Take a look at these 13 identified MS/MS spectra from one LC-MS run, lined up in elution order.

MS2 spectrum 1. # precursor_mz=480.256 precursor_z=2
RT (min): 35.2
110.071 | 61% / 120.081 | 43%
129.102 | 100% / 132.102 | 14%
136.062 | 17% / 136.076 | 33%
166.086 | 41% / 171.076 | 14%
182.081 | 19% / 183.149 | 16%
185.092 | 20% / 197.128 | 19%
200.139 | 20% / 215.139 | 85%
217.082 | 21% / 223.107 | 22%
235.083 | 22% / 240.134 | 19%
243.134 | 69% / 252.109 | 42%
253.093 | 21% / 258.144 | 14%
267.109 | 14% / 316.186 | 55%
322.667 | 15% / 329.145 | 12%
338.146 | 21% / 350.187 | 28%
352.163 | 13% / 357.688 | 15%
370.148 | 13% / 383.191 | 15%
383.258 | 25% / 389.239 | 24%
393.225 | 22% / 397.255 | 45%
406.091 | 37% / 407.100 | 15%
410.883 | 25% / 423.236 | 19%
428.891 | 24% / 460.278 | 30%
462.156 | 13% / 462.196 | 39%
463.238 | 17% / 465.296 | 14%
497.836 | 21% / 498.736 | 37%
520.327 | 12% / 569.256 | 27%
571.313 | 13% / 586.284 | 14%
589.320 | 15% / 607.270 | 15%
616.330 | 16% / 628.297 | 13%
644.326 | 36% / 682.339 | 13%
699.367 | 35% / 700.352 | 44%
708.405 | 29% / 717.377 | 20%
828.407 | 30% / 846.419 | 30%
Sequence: LEQEAKEL - very high
Calculated mass: 958.4971 Da
Matched intensity: 27%
Cleavages seen: 7 of 7
Protein match: Nuclear factor NF-kappa-B p100 subunit (NFKB2, Q00653)
Organism: Homo sapiens
Measured neutral mass: 958.497 Da
Residues the ladder does not order: none
Labelled peaks: 132.10 -> y1, 215.14 -> a2, 243.13 -> b2, 329.15 -> internal QEA, 350.19 -> b6++, 389.24 -> y3, 460.28 -> y4, 571.31 -> y5-H2O, 589.32 -> y5, 682.34 -> b6-NH3, 699.37 -> b6, 700.35 -> y6-NH3, 717.38 -> y6, 828.41 -> b7, 846.42 -> y7

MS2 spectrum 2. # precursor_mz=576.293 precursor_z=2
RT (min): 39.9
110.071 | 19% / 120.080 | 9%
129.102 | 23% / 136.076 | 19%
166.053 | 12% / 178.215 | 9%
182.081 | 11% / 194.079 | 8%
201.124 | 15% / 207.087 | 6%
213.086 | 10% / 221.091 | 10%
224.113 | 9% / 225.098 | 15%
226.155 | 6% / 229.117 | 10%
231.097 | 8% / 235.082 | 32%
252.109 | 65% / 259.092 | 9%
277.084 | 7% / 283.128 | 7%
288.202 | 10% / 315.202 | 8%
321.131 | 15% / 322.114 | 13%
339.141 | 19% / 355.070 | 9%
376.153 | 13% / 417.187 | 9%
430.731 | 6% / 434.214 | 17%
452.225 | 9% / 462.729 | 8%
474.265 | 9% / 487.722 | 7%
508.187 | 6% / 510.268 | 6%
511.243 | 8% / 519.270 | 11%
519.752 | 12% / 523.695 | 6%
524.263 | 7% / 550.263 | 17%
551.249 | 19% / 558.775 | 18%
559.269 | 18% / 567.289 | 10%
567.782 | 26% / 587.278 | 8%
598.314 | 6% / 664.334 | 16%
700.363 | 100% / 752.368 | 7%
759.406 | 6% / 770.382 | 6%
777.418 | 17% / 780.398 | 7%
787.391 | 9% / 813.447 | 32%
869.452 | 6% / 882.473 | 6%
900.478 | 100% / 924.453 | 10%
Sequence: NHSLPEADRI - very high
Calculated mass: 1150.5731 Da
Matched intensity: 56%
Cleavages seen: 6 of 9
Protein match: Testis-specific Y-encoded-like protein 2 (TSPYL2, Q9H2G4)
Organism: Homo sapiens
Measured neutral mass: 1150.571 Da
Residues the ladder does not order: P5-E6, A7-D8, R9-I10
Labelled peaks: 110.07 -> imm. H, 201.12 -> internal SL, 207.09 -> internal HS-H2O, 224.11 -> a2, 225.10 -> internal HS, 235.08 -> b2-NH3, 252.11 -> b2, 288.20 -> y2, 321.13 -> b3-H2O, 322.11 -> b3-NH3, 339.14 -> b3, 434.21 -> b4-H2O, 452.23 -> b4, 474.27 -> y4, 510.27 -> y9-H2O++, 519.27 -> y9++, 567.29 -> precursor-H2O++, 567.78 -> precursor-NH3++, 700.36 -> y6, 813.45 -> y7, 882.47 -> y8-H2O, 900.48 -> y8

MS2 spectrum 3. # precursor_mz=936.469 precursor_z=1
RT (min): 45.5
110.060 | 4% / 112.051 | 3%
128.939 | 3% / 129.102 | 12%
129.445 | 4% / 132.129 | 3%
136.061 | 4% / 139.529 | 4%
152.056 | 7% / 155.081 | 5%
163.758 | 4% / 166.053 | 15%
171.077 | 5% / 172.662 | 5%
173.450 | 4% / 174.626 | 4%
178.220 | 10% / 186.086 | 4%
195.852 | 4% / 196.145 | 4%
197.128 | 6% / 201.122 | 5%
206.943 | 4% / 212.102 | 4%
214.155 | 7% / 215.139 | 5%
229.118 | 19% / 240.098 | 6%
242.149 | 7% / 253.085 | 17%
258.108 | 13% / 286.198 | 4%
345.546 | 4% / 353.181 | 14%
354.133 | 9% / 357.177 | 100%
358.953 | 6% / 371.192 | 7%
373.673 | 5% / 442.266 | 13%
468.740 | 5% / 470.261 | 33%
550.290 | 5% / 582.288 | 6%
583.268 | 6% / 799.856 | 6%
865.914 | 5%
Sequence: VEQIITSM[Oxidation] - very high
Calculated mass: 935.4634 Da
Matched intensity: 64%
Cleavages seen: 6 of 7
Protein match: Serine palmitoyltransferase 2 (SPTLC2, O15270)
Organism: Homo sapiens
Measured neutral mass: 935.462 Da
Residues the ladder does not order: V1-E2
Labelled peaks: 166.05 -> y1, 197.13 -> internal IT-H2O, 201.12 -> a2, 214.16 -> internal QI-CO, 215.14 -> internal IT, 229.12 -> b2, 240.10 -> internal EQ-H2O, 242.15 -> internal QI, 253.09 -> y2, 258.11 -> internal EQ, 353.18 -> internal EQI-H2O, 354.13 -> y3, 357.18 -> b3, 371.19 -> internal EQI, 442.27 -> a4, 470.26 -> b4

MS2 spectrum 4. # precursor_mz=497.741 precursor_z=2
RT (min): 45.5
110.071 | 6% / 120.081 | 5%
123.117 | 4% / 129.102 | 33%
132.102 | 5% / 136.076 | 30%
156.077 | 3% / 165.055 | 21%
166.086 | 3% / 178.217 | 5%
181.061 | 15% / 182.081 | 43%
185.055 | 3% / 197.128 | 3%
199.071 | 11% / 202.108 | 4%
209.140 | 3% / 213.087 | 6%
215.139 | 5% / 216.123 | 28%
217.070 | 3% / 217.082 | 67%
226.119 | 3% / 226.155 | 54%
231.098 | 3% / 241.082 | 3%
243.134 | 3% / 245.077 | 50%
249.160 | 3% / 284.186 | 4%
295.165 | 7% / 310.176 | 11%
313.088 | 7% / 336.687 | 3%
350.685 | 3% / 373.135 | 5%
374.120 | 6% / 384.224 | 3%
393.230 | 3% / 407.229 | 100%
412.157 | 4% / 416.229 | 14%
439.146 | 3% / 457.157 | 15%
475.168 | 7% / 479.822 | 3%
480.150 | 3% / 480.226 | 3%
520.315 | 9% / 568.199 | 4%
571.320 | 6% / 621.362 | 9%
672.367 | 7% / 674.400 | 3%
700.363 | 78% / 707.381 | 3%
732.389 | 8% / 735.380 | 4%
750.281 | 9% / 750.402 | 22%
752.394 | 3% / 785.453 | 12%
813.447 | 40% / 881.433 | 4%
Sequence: DEETIPKY - very high
Calculated mass: 993.4655 Da
Matched intensity: 53%
Cleavages seen: 6 of 7
Protein match: T-complex protein 10A homolog 1 (TCP10L, Q8TDR4)
Organism: Homo sapiens
Measured neutral mass: 993.467 Da
Residues the ladder does not order: D1-E2
Labelled peaks: 136.08 -> imm. Y, 182.08 -> y1, 197.13 -> internal TI-H2O, 213.09 -> internal ET-H2O, 215.14 -> internal TI, 217.08 -> a2, 226.16 -> internal PK, 231.10 -> internal ET, 245.08 -> b2, 310.18 -> y2, 374.12 -> b3, 407.23 -> y3, 457.16 -> b4-H2O, 475.17 -> b4, 520.32 -> y4, 621.36 -> y5, 732.39 -> y6-H2O, 750.40 -> y6

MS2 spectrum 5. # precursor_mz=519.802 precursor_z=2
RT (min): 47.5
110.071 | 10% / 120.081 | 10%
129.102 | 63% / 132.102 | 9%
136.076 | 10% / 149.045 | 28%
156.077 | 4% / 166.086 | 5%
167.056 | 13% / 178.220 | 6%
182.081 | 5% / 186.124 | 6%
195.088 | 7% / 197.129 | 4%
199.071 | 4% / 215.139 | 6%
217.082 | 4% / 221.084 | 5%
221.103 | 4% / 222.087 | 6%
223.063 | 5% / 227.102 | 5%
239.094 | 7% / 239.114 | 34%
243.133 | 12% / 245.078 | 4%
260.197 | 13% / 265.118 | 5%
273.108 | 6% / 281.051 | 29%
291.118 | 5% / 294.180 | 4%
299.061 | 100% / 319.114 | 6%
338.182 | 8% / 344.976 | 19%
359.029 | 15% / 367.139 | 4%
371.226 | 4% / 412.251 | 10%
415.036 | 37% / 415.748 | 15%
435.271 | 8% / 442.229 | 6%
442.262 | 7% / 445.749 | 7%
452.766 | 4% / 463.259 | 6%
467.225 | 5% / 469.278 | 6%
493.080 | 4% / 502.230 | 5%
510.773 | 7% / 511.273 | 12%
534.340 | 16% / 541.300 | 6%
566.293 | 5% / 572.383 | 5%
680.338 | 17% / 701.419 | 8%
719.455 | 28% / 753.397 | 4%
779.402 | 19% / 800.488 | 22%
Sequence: THVEVNVKI - very high
Calculated mass: 1037.5869 Da
Matched intensity: 22%
Cleavages seen: 8 of 8
Protein match: Netrin-4 (NTN4, Q9HB63)
Organism: Homo sapiens
Measured neutral mass: 1037.589 Da
Residues the ladder does not order: none
Labelled peaks: 110.07 -> imm. H, 132.10 -> y1, 221.10 -> b2-H2O, 239.11 -> b2, 260.20 -> y2, 338.18 -> b3, 442.23 -> internal VEVN, 467.23 -> b4, 469.28 -> y8++, 566.29 -> b5, 680.34 -> b6, 701.42 -> y6, 779.40 -> b7, 800.49 -> y7

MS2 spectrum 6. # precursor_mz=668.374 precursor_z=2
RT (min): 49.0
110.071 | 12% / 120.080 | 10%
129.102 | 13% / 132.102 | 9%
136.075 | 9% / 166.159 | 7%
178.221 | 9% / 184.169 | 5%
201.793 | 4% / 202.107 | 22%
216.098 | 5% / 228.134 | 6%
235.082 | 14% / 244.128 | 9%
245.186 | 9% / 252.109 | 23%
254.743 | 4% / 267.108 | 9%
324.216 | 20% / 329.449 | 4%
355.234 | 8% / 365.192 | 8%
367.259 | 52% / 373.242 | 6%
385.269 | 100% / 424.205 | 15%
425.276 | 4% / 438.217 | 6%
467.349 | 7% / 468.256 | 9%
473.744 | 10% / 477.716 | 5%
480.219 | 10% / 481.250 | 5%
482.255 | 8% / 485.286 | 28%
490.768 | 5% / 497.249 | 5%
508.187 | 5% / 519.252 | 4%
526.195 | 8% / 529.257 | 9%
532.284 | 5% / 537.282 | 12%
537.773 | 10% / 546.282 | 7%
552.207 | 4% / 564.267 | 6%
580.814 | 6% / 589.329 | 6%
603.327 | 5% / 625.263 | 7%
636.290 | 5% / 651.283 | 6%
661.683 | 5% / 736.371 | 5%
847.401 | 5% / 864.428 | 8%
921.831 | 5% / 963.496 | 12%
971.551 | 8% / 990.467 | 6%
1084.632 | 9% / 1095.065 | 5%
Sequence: NHLDKQQVQLL - very high
Calculated mass: 1334.7306 Da
Matched intensity: 31%
Cleavages seen: 8 of 10
Protein match: Isopentenyl-diphosphate Delta-isomerase 1 (IDI1, Q13907)
Organism: Homo sapiens
Measured neutral mass: 1334.733 Da
Residues the ladder does not order: N1-H2, K5-Q6
Labelled peaks: 110.07 -> imm. H, 132.10 -> y1, 235.08 -> b2-NH3, 245.19 -> y2, 252.11 -> b2, 355.23 -> y3-H2O, 365.19 -> b3, 373.24 -> y3, 424.21 -> b7-NH3++, 473.74 -> b8-NH3++, 480.22 -> b4, 482.26 -> b8++, 537.28 -> b9-H2O++, 537.77 -> b9-NH3++, 546.28 -> b9++, 736.37 -> b6, 847.40 -> b7-NH3, 864.43 -> b7, 963.50 -> b8, 971.55 -> y8, 1084.63 -> y9

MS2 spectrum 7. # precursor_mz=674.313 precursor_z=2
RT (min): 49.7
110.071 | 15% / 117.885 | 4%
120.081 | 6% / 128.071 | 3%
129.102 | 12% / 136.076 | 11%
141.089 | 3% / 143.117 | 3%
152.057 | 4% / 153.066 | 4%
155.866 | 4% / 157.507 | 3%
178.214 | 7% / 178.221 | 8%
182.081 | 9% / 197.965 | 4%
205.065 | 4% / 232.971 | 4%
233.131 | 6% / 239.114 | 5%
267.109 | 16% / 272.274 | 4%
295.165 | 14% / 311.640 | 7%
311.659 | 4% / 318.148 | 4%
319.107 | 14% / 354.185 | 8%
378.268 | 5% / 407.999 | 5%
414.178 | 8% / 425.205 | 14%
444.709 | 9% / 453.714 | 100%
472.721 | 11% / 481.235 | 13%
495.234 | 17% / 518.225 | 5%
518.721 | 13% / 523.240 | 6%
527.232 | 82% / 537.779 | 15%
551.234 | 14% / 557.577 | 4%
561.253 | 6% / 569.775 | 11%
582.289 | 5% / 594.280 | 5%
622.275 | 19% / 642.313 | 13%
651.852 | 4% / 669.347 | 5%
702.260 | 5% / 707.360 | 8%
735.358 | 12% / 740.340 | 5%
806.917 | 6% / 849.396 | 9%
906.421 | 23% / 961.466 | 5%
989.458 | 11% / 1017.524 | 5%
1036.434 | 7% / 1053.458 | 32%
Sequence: HEFHAINGM[Oxidation]IY - very high
Calculated mass: 1346.6078 Da
Matched intensity: 70%
Cleavages seen: 9 of 10
Protein match: Coagulation factor V (F5, P12259)
Organism: Homo sapiens
Measured neutral mass: 1346.611 Da
Residues the ladder does not order: H1-E2
Labelled peaks: 110.07 -> imm. H, 120.08 -> imm. F, 136.08 -> imm. Y, 182.08 -> y1, 205.07 -> internal GM[Oxidation], 239.11 -> a2, 267.11 -> b2, 295.17 -> y2, 311.64 -> b5++, 318.15 -> internal GM[Oxidation]I, 319.11 -> internal NGM[Oxidation], 414.18 -> b3, 425.21 -> b7++, 444.71 -> b8-H2O++, 453.71 -> b8++, 518.23 -> b9-H2O++, 518.72 -> b9-NH3++, 523.24 -> a4, 527.23 -> b9++, 551.23 -> b4, 594.28 -> a5, 622.28 -> b5, 642.31 -> precursor-CH4SO++, 707.36 -> a6, 735.36 -> b6, 849.40 -> b7, 906.42 -> b8, 989.46 -> b9-CH4SO, 1036.43 -> b9-NH3, 1053.46 -> b9

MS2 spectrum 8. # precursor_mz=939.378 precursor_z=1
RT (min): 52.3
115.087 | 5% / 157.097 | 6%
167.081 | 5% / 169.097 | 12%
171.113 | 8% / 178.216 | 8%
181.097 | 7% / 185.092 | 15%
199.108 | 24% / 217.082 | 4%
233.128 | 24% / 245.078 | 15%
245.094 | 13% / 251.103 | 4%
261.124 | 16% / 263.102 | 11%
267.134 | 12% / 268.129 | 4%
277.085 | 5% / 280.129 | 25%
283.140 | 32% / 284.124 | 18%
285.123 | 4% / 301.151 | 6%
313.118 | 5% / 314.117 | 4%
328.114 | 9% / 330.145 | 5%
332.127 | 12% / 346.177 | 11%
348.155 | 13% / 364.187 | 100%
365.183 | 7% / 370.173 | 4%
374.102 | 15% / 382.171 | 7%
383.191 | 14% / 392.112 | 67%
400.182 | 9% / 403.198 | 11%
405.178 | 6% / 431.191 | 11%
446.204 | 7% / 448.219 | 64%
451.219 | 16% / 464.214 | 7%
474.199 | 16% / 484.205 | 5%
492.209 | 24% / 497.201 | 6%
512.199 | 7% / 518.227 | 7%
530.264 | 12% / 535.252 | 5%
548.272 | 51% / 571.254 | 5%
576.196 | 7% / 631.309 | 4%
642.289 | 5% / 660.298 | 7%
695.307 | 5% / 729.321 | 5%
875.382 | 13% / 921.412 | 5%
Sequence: DEM[Oxidation]PSPTF - very high
Calculated mass: 938.3691 Da
Matched intensity: 41%
Cleavages seen: 5 of 7
Protein match: Apolipoprotein C-II (APOC2, P02655)
Organism: Homo sapiens
Measured neutral mass: 938.371 Da
Residues the ladder does not order: D1-E2, T7-F8
Labelled peaks: 217.08 -> a2, 245.08 -> b2, 267.13 -> y2, 314.12 -> internal M[Oxidation]PS-H2O, 328.11 -> b3-CH4SO, 332.13 -> internal M[Oxidation]PS, 346.18 -> y3-H2O, 364.19 -> y3, 383.19 -> internal PSPT, 392.11 -> b3, 451.22 -> y4, 512.20 -> b5-CH4SO, 530.26 -> y5-H2O, 548.27 -> y5, 576.20 -> b5, 631.31 -> y6-CH4SO, 695.31 -> y6, 875.38 -> precursor-CH4SO
Probably co-isolated: PYSGSPANF (1+, m/z 939.42): 261.12 -> b2, 280.13 -> y2, 348.16 -> b3, 405.18 -> b4, 448.22 -> y4, 492.21 -> b5, 535.25 -> y5, 660.30 -> b7

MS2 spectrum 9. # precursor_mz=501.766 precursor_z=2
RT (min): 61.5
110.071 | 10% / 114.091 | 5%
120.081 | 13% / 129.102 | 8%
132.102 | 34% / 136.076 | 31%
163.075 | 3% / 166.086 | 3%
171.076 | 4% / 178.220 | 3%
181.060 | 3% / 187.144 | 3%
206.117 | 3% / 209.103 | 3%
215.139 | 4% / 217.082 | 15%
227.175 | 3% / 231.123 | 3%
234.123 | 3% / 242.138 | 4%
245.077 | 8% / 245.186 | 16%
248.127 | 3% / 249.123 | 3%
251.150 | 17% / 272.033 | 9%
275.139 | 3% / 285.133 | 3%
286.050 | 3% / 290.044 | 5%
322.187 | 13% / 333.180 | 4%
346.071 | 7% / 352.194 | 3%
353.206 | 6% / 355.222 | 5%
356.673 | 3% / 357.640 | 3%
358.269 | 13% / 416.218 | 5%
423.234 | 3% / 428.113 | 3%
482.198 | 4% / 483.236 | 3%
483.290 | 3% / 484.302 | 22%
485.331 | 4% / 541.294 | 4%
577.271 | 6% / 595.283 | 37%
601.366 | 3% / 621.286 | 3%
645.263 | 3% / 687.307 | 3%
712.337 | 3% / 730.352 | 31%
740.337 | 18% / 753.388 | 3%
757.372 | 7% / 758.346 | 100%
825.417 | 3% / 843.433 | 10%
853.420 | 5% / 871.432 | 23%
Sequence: LHATGDYLL - very high
Calculated mass: 1001.5182 Da
Matched intensity: 62%
Cleavages seen: 6 of 8
Protein match: Pre-mRNA-processing factor 19 (PRPF19, Q9UMS4)
Organism: Homo sapiens
Measured neutral mass: 1001.517 Da
Residues the ladder does not order: L1-H2, G5-D6
Labelled peaks: 110.07 -> imm. H, 114.09 -> y1-H2O, 132.10 -> y1, 136.08 -> imm. Y, 209.10 -> internal HA, 227.18 -> y2-H2O, 245.19 -> y2, 251.15 -> b2, 322.19 -> b3, 423.23 -> b4, 577.27 -> b6-H2O, 595.28 -> b6, 730.35 -> a7, 740.34 -> b7-H2O, 758.35 -> b7, 843.43 -> a8, 853.42 -> b8-H2O, 871.43 -> b8

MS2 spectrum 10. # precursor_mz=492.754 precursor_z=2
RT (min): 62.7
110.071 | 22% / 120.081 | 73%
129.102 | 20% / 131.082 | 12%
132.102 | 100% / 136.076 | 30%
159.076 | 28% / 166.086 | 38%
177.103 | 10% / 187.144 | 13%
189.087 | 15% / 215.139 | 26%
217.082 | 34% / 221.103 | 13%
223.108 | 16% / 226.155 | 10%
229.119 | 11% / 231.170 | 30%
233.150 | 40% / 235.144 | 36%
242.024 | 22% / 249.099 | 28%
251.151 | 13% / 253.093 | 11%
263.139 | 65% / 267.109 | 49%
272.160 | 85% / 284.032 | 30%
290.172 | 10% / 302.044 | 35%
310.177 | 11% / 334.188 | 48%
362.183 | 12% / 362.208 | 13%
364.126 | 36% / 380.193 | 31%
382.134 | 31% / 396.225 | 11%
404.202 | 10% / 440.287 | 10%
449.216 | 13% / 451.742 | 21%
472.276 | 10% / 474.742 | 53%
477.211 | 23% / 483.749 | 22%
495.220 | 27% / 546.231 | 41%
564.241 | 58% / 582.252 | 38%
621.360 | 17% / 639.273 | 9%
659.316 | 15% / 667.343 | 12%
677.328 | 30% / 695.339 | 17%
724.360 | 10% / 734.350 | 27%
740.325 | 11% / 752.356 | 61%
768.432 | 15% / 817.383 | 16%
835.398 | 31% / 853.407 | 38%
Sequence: EHDLSLGTL - very high
Calculated mass: 983.4924 Da
Matched intensity: 51%
Cleavages seen: 7 of 8
Protein match: GEM-interacting protein (GMIP, Q9P107)
Organism: Homo sapiens
Measured neutral mass: 983.493 Da
Residues the ladder does not order: E1-H2
Labelled peaks: 110.07 -> imm. H, 131.08 -> internal GT-CO, 132.10 -> y1, 159.08 -> internal GT, 215.14 -> y2-H2O, 229.12 -> internal DL, 233.15 -> y2, 249.10 -> b2-H2O, 253.09 -> internal HD, 267.11 -> b2, 272.16 -> y3-H2O, 290.17 -> y3, 364.13 -> b3-H2O, 382.13 -> b3, 472.28 -> y5-H2O, 477.21 -> b4-H2O, 483.75 -> precursor-H2O++, 495.22 -> b4, 564.24 -> b5-H2O, 582.25 -> b5, 667.34 -> a6, 677.33 -> b6-H2O, 695.34 -> b6, 724.36 -> a7, 734.35 -> b7-H2O, 752.36 -> b7, 835.40 -> b8-H2O, 853.41 -> b8

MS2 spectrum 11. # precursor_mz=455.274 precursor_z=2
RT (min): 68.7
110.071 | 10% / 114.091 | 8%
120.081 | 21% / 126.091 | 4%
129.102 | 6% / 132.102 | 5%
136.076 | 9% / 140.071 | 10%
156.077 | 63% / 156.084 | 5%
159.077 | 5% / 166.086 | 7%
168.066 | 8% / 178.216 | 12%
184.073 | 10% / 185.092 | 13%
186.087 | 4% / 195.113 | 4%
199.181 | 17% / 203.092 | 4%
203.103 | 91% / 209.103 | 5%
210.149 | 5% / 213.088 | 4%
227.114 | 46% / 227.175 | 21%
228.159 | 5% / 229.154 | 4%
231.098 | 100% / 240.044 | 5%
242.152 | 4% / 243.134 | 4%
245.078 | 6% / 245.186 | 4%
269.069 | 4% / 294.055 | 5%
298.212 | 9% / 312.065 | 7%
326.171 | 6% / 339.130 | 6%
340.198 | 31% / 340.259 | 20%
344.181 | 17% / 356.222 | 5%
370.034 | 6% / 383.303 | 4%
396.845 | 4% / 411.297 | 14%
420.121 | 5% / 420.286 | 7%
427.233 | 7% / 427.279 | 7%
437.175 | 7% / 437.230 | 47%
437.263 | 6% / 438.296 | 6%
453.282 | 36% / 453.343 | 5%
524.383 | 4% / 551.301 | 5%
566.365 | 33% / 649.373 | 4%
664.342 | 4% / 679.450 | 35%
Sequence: TELLILAH - very high
Calculated mass: 908.5331 Da
Matched intensity: 64%
Cleavages seen: 6 of 7
Protein match: Spatacsin (SPG11, Q96JI7)
Organism: Homo sapiens
Measured neutral mass: 908.533 Da
Residues the ladder does not order: T1-E2
Labelled peaks: 110.07 -> imm. H, 156.08 -> y1, 199.18 -> internal LL-CO, 203.10 -> a2, 209.10 -> y2-H2O, 213.09 -> b2-H2O, 227.11 -> y2, 227.18 -> internal LL, 231.10 -> b2, 243.13 -> internal EL, 298.21 -> internal ILA, 326.17 -> b3-H2O, 340.20 -> y3, 340.26 -> internal LLI, 344.18 -> b3, 411.30 -> internal LILA, 453.28 -> y4, 453.34 -> internal LLIL, 566.37 -> y5, 679.45 -> y6

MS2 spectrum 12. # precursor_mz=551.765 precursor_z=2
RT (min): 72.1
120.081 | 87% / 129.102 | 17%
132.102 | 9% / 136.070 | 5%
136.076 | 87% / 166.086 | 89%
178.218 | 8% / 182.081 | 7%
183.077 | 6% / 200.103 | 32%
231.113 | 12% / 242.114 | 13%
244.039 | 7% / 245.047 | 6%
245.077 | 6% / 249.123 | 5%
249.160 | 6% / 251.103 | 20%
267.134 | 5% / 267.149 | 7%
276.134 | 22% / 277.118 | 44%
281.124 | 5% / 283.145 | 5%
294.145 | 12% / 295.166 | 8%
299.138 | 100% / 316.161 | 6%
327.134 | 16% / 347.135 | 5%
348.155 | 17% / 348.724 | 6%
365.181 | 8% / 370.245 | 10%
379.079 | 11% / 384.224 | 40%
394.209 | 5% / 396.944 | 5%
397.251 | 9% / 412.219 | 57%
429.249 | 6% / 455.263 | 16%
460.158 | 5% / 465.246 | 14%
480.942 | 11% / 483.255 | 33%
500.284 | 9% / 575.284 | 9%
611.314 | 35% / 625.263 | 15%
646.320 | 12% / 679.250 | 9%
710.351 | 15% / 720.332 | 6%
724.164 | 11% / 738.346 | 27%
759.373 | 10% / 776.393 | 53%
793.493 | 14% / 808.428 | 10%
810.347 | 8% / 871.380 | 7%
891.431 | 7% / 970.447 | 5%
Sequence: YYPGSGIAQF - very high
Calculated mass: 1101.5131 Da
Matched intensity: 63%
Cleavages seen: 5 of 9
Protein match: Vitamin K-dependent protein S (PROS1, P07225)
Organism: Homo sapiens
Measured neutral mass: 1101.515 Da
Residues the ladder does not order: P3-G6
Labelled peaks: 120.08 -> imm. F, 136.08 -> imm. Y, 166.09 -> y1, 200.10 -> internal AQ, 242.11 -> internal PGS, 276.13 -> y2-H2O, 277.12 -> y2-NH3, 294.15 -> y2, 299.14 -> a2, 327.13 -> b2, 348.16 -> y3-NH3, 365.18 -> y3, 412.22 -> internal PGSGI, 483.26 -> internal PGSGIA, 625.26 -> b6, 710.35 -> a7, 720.33 -> b7-H2O, 738.35 -> b7, 759.37 -> y8-NH3, 776.39 -> y8

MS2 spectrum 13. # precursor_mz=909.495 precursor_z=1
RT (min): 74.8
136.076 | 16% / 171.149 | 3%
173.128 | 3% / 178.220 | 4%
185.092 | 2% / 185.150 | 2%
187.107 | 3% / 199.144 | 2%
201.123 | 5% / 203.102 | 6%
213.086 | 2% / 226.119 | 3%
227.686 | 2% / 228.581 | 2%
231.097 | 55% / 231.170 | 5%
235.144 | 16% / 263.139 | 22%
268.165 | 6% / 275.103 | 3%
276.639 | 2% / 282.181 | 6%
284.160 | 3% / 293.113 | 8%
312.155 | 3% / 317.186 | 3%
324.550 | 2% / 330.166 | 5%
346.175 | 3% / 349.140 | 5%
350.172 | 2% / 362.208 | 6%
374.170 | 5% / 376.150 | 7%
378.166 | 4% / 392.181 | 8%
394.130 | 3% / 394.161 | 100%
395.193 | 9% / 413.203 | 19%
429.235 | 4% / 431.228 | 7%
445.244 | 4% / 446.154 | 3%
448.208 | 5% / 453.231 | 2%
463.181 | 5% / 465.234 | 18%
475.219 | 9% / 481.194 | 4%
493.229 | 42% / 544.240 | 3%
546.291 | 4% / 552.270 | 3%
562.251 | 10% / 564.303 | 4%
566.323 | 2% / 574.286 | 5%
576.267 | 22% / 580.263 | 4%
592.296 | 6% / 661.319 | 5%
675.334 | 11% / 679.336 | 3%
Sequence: TEYVVSIV - very high
Calculated mass: 908.4855 Da
Matched intensity: 65%
Cleavages seen: 5 of 7
Protein match: Fibronectin (FN1, P02751)
Organism: Homo sapiens
Measured neutral mass: 908.488 Da
Residues the ladder does not order: T1-E2, I7-V8
Labelled peaks: 136.08 -> imm. Y, 171.15 -> internal VV-CO, 173.13 -> internal SI-CO, 187.11 -> internal VS, 199.14 -> internal VV, 201.12 -> internal SI, 203.10 -> a2, 231.10 -> b2, 231.17 -> y2, 235.14 -> internal YV-CO, 263.14 -> internal YV, 275.10 -> internal EY-H2O, 293.11 -> internal EY, 362.21 -> internal YVV, 374.17 -> internal EYV-H2O, 392.18 -> internal EYV, 394.16 -> b3, 465.23 -> a4, 475.22 -> b4-H2O, 493.23 -> b4, 564.30 -> a5, 574.29 -> b5-H2O, 592.30 -> b5, 661.32 -> b6-H2O, 679.34 -> b6

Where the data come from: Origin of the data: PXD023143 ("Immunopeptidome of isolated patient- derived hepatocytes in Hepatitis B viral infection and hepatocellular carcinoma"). Material from Homo sapiens was analysed. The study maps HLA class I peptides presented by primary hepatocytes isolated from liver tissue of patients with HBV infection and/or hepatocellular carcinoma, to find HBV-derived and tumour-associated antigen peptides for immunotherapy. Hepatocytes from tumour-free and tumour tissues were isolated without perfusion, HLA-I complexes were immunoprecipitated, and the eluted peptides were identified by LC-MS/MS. Recorded for this sample: extract: HLA-I bound peptides (immunoprecipitation). Sample preparation did not include digestion with a protease. These are HCD spectra acquired on Orbitrap Fusion Lumos.